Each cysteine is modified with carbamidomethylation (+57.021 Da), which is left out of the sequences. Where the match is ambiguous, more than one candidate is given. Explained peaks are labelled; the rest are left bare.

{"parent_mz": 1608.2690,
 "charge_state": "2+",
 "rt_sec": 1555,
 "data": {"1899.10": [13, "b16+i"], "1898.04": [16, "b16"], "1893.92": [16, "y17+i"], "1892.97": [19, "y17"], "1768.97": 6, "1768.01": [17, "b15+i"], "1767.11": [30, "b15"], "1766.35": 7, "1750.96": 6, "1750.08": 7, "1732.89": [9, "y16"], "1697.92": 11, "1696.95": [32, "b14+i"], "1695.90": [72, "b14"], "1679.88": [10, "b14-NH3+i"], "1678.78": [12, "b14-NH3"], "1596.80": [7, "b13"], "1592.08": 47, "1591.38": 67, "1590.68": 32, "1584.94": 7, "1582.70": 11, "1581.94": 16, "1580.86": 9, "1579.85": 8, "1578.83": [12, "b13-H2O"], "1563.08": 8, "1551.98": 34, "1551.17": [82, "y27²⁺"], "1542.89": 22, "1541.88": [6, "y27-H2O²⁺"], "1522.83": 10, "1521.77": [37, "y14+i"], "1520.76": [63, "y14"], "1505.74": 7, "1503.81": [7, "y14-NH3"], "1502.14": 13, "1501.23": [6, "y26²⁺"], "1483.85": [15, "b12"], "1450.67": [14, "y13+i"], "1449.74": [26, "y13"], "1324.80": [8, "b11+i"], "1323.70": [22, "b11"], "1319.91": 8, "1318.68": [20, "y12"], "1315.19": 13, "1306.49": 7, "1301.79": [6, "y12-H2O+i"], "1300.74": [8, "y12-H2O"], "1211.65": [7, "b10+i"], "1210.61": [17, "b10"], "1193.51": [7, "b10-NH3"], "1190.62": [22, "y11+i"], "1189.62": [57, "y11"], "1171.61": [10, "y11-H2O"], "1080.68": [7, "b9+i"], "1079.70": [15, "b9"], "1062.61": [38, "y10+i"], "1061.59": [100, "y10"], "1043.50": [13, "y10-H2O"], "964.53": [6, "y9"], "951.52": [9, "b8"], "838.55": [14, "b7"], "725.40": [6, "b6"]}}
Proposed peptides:
#1 DVMQNHLLQMLCLVAMEKPASTNSDDVR, 0.99
Mods: only the fixed ones | Calculated monoisotopic mass: 3214.5243 Da | Precursor error: -0.3 ppm | Explained intensity: 72% | Precursor neutral mass: 3214.523 Da

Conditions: This sample is of Homo sapiens origin. Recorded for this sample: strain: HEK293T; material: Flag-immunopurified G6PD from cells; genotype: G6PD site-specific acetyl-lysine K89; extract: in-gel trypsin digest of G6PD band. Enzyme: trypsin. Mass spectrometer LTQ Orbitrap, fragmentation CID. Fragment m/z values are accurate only to about 0.5.